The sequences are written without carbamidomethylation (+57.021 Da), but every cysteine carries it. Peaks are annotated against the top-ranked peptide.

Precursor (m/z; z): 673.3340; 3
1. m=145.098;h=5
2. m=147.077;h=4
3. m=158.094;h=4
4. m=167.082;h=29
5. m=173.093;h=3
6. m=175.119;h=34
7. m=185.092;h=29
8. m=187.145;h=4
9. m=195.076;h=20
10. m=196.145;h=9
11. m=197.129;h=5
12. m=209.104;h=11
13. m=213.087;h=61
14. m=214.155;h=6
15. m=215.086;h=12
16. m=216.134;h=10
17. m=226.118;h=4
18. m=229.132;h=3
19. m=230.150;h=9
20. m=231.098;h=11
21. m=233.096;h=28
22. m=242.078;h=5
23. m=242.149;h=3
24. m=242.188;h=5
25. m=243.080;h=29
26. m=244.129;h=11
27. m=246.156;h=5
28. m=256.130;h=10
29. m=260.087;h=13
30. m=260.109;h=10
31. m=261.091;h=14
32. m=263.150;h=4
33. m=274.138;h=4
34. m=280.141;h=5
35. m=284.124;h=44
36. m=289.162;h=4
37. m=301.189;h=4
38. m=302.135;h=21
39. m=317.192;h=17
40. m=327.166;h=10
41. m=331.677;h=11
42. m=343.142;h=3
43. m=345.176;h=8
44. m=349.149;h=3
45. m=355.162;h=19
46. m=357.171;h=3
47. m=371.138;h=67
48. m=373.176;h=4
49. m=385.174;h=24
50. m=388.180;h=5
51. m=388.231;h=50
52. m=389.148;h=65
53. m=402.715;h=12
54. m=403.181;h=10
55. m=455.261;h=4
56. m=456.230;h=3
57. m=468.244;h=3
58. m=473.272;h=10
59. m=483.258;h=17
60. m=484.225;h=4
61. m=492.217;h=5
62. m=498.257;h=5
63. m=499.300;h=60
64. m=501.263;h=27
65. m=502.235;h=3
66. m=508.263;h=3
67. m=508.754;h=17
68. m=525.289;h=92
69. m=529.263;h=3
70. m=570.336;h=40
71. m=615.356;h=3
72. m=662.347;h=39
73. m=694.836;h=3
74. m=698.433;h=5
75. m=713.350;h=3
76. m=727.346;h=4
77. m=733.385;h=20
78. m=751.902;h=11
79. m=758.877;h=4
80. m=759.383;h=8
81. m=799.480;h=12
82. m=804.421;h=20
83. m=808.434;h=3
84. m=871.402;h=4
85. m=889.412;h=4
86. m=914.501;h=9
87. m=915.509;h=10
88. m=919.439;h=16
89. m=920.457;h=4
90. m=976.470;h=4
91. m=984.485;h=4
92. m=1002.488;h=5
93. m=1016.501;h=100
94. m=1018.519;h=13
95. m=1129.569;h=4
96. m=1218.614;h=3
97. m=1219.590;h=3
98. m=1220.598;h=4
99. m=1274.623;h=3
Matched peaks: 175.119: y1; 246.156: y2; 317.192: y3; 388.231: y4; 525.289: y5; 263.150: y5^2; 662.347: y6; 331.677: y6^2; 733.385: y7; 804.421: y8; 402.715: y8^2; 919.439: y9; 1016.501: y10; 508.754: y10^2; 1129.569: y11; 694.836: y14^2; 758.877: y15^2; 261.091: b2; 389.148: b3; 502.235: b4; 373.176: b6^2; 889.412: b8; 1002.488: b9; 158.094: y1-NH3; 229.132: y2-NH3; 508.263: y5-NH3; 243.080: b2-H2O; 371.138: b3-H2O; 484.225: b4-H2O; 727.346: b6-H2O; 871.402: b8-H2O; 984.485: b9-H2O; 233.096: a2; 185.092: int PD-CO; 209.104: int AH; 213.087: int PD; 214.155: int QI-CO; 216.134: int KD-CO; 242.078: int DGS-H2O; 242.149: int QI; 242.188: int IK; 244.129: int KD; 260.087: int DGS; 280.141: int AAH; 284.124: int PDA; 355.162: int PDAA; 388.180: int KDGS; 492.217: int PDAAH
Peptide: EMQIKDGSIPDAAHHAAAR [99%]
Monoisotopic mass: 2016.9800 Da
Error: +0.1 ppm
Share of listed intensity explained: 65%
Bond coverage: 16 of 18
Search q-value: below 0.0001
Observed mass: 2016.980 Da
Order not fixed by the main ion series: E1-M2, G7-S8

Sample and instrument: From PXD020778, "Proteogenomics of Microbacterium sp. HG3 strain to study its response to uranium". The sample comes from Microbacterium sp. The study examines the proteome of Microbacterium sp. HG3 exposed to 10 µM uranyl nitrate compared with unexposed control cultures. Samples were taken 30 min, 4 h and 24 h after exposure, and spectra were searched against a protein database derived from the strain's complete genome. Proteins were subjected to digestion with trypsin. These spectra were measured on Q Exactive HF.